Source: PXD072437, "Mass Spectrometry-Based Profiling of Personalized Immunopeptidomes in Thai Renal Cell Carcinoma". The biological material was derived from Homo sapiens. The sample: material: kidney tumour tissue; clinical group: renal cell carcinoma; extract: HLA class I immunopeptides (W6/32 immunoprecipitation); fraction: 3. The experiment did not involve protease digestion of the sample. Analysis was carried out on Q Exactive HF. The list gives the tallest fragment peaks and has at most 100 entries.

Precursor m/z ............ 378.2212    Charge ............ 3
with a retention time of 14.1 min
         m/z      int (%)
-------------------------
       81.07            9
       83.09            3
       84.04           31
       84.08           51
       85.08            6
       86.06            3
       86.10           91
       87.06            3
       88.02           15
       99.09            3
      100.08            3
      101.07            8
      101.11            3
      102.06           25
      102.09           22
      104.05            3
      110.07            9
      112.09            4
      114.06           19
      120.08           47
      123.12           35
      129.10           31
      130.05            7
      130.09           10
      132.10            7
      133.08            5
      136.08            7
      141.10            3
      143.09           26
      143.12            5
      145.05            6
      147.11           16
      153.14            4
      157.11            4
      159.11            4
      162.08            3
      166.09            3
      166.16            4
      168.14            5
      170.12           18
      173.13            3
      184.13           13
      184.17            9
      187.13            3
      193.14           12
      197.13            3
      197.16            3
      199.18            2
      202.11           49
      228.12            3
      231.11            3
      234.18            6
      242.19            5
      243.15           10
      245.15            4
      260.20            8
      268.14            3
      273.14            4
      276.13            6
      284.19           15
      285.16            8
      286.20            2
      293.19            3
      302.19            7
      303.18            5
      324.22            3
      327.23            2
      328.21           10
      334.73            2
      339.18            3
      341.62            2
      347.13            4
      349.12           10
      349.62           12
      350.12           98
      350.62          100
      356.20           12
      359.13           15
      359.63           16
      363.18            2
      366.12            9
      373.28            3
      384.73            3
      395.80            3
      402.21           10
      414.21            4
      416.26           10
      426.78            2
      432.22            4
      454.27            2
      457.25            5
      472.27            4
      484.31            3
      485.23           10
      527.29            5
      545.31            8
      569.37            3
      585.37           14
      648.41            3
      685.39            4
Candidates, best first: {"RQAEFQILK": "99%"}
Modifications: none; Chemical formula: C51H85N15O14; Theoretical neutral mass: 1131.6400 Da; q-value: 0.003; Protein match: MORC family CW-type zinc finger protein 4 (MORC4, Q8TE76); Organism: Homo sapiens; Precursor neutral mass: 1131.642 Da
Assigned peaks: 84.04: immonium E-H2O; 84.08: immonium K-NH3; 86.10: immonium L/I; 101.07: immonium Q; 101.11: immonium K; 102.06: immonium E; 112.09: immonium R-NH3; 120.08: immonium F; 129.10: y1-H2O; 130.09: y1-NH3; 147.11: y1; 242.19: y2-H2O; 260.20: y2; 268.14: b2-NH3; 328.21: a3; 339.18: b3-NH3; 356.20: b3; 373.28: y3; 484.31: y4-NH3; 648.41: y5